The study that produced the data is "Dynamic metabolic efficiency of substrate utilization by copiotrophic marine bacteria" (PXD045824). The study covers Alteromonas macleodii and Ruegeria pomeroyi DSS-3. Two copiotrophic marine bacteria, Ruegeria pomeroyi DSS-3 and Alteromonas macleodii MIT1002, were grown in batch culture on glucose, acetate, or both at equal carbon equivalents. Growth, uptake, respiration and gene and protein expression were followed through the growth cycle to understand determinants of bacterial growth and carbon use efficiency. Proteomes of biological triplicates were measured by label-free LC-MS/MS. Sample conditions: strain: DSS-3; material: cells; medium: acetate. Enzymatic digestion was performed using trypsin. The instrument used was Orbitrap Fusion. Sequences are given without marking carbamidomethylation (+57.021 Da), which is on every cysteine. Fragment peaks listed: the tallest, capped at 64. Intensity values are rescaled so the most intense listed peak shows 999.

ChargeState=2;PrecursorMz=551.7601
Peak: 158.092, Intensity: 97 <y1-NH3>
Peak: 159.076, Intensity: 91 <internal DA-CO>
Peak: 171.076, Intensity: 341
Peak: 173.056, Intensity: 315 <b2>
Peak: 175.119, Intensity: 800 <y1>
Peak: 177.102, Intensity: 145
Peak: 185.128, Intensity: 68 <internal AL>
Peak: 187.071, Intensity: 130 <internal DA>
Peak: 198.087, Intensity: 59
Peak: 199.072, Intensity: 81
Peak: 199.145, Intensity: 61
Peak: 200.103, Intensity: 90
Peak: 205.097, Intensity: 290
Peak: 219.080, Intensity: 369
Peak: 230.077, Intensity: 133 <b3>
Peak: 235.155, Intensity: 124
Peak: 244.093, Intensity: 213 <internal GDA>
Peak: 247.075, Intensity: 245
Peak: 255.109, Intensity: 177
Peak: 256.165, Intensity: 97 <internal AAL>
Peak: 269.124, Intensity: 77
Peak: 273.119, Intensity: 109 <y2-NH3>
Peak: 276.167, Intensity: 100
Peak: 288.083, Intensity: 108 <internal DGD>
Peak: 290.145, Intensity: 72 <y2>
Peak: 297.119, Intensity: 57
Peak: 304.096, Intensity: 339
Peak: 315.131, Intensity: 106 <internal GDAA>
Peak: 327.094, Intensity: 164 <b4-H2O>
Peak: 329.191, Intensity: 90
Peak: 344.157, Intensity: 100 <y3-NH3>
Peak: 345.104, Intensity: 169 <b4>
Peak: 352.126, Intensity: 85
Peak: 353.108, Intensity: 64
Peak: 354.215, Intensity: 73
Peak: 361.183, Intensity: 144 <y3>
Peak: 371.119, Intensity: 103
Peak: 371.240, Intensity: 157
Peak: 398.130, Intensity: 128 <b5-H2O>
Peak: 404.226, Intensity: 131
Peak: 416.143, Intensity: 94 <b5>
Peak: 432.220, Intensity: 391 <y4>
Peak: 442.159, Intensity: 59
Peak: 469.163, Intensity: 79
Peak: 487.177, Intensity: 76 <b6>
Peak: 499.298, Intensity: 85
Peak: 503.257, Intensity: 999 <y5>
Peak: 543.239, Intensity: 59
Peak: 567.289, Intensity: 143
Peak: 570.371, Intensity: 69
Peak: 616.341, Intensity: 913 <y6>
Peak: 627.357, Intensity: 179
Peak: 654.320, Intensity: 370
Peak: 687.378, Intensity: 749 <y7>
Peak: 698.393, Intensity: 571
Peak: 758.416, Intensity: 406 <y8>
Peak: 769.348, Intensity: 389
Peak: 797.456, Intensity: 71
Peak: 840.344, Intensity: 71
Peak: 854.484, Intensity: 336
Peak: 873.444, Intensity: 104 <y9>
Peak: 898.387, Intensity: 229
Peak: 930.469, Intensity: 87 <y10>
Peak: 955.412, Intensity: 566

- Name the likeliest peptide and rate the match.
  GDGDAALAAADR (confident, 99%)
Probably co-isolated: FGEDSYQTR (2+, m/z 551.74): b2 205.097, y2 276.167, y3 404.226, y4 567.289, y5 654.320, y6 769.348, y7 898.387, y8 955.412